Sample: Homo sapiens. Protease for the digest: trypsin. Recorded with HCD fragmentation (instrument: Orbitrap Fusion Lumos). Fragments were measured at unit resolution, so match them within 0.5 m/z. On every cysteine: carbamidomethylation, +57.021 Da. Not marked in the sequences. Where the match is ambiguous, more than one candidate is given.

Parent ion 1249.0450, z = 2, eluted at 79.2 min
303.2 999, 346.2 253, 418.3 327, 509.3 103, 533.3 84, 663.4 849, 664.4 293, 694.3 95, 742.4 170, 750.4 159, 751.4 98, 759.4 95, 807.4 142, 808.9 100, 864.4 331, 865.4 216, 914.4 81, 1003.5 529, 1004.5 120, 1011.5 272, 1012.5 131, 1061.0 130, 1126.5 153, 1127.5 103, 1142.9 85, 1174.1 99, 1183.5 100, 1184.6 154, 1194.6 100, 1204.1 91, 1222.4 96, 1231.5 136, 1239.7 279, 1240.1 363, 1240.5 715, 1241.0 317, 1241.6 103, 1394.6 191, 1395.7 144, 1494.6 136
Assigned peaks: 303.2 y(2), 1240.5 precursor-H2O(2+), 1003.5 y(8), 418.3 y(3), 742.4 y(6)-NH3, 1494.6 b(13), 1004.5 y(8) 13C, 759.4 y(6), 694.3 b(6), 1142.9 y(19)(2+), 533.3 y(4)
Best match: GRPYGYPAVCEEDLMPEDDQR
Match probability: 90%
PTMs: only the fixed ones | Formula: C105H157N29O38S2 | Theoretical neutral mass: 2496.0686 Da | Share of listed intensity explained: 38% | Bonds covered: 7 of 20 | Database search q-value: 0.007 | Protein match: Putative RNA-binding protein 15B (RBM15B, Q8NDT2) | Protein positions: 314-334 | Protein's organism: Homo sapiens | Measured neutral mass: 2496.075 Da | Residues whose order the peaks leave open: G1-R2, P3-Y6, P7-D13, L14-M15, P16-E17, Q20-R21